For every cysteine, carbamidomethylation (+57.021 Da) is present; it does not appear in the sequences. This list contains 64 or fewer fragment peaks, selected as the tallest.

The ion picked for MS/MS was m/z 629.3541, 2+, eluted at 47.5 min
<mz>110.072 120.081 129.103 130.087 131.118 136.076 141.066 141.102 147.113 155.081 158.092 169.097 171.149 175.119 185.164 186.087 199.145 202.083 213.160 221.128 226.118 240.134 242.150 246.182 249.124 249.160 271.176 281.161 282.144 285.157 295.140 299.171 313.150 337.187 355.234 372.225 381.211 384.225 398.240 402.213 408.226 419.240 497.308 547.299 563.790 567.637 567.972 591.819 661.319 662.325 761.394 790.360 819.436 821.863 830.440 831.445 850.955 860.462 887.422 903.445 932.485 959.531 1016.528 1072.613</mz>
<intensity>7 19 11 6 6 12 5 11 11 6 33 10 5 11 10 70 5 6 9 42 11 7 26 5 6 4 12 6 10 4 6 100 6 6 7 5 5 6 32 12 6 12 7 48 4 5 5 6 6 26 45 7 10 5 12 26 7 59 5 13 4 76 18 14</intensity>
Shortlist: {"NAIVVVDGAPFR": "99%"}
Molecular formula: C57H92N16O16 | Mass error: +4.7 ppm | Share of listed intensity explained: 66% | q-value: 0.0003 | Source protein: 40S ribosomal protein S8 (PSYICH_LOCUS3576, A0A9P0GAX2) | Location: 99-110 | Organism: Psylliodes chrysocephalus | Measured neutral mass: 1256.694 Da
Assigned peaks:
- immonium F, 120.08
- int(AP-28), 141.10
- a_2, 158.09
- int(AP), 169.10
- int(VV-28), 171.15
- y_1, 175.12
- int(IV-28), 185.16
- b_2, 186.09
- int(VV), 199.15
- int(IV), 213.16
- int(GAP), 226.12
- a_3, 271.18
- b_3-18, 281.16
- b_3-17, 282.14
- b_3, 299.17
- b_4-17, 381.21
- b_4, 398.24
- y_3-17, 402.21
- y_3, 419.24
- b_5, 497.31
- y_5, 547.30
- y_6, 662.33
- y_7, 761.39
- y_8, 860.46
- y_9, 959.53
- y_10, 1072.61

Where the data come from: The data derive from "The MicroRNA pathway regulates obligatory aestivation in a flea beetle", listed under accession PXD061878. The sample was sourced from Psylliodes chrysocephalus. Conditions of this sample: material: whole body, adult females (pool of 4). The sample was digested using trypsin. MS instrument: Q Exactive | fragmentation: HCD.